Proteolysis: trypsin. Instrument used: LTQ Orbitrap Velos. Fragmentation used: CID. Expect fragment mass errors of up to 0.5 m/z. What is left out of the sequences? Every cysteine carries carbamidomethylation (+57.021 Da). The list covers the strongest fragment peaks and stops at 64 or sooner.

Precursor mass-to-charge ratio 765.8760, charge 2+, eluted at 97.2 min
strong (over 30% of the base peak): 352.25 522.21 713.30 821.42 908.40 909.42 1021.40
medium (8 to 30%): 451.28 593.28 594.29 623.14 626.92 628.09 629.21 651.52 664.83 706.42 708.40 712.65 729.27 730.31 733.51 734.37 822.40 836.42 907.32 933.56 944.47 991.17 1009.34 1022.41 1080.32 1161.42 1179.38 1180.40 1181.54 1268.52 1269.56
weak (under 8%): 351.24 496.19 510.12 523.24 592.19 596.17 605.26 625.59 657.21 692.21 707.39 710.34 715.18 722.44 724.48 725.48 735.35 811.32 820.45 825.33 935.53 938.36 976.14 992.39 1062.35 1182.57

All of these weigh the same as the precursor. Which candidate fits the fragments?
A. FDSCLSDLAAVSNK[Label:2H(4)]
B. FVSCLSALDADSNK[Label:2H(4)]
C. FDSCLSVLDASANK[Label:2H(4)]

A, namely FDSCLSDLAAVSNK[Label:2H(4)]. Matched fragment ions of the b and y series: 19 for A, 3 for B and 10 for C.

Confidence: firm
Matched peaks: 352.25 y3 | 451.28 y4 | 510.12 b4 | 522.21 y5 | 523.24 y5 iso1 | 593.28 y6 | 594.29 y6 iso1 | 605.26 b5-H2O | 623.14 b5 | 706.42 y7 | 707.39 y7 iso1 | 710.34 b6 | 821.42 y8 | 822.40 y8 iso1 | 825.33 b7 | 908.40 y9 | 909.42 y9 iso1 | 938.36 b8 | 1009.34 b9 | 1021.40 y10 | 1022.41 y10 iso1 | 1062.35 b10-H2O | 1080.32 b10 | 1161.42 b11-H2O | 1179.38 b11 | 1180.40 b11 iso1 | 1268.52 y12 | 1269.56 y12 iso1